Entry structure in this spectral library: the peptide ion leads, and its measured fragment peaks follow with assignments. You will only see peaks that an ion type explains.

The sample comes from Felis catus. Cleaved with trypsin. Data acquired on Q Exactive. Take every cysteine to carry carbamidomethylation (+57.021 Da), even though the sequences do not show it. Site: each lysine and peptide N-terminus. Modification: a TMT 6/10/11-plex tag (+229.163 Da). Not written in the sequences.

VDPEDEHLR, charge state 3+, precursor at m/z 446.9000
1) 102.056  18 <imm E>
2) 110.072  43 <imm H>
3) 112.087  3 <imm R-NH3>
4) 158.093  4 <y1-NH3>
5) 175.119  34 <y1>
6) 199.108  6 <int. PE-CO>
7) 213.135  15 <y3^2+>
8) 223.156  3 <int. HL-CO>
9) 227.102  3 <int. PE>
10) 230.170  36 <tag ion>
11) 249.098  10 <int. EH-H2O>
12) 251.151  4 <int. HL>
13) 267.109  5 <int. EH>
14) 268.651  9 <y4-H2O^2+>
15) 271.178  4 <y2-NH3>
16) 288.203  23 <y2>
17) 301.244  11 <a1>
18) 329.239  22 <b1>
19) 335.170  3 <y5^2+>
20) 342.129  3 <int. DPE>
21) 380.194  2 <int. EHL>
22) 382.136  6 <int. DEH>
23) 408.236  5 <y3-NH3>
24) 425.262  18 <y3>
25) 444.266  100 <b2>
26) 536.297  5 <y4-H2O>
27) 541.318  13 <b3>
28) 554.305  15 <y4>
29) 652.308  4 <y5-NH3>
30) 669.332  20 <y5>
31) 780.367  6 <y6-H2O>
32) 785.385  8 <b5>
33) 798.375  7 <y6>
Posterior probability: 99%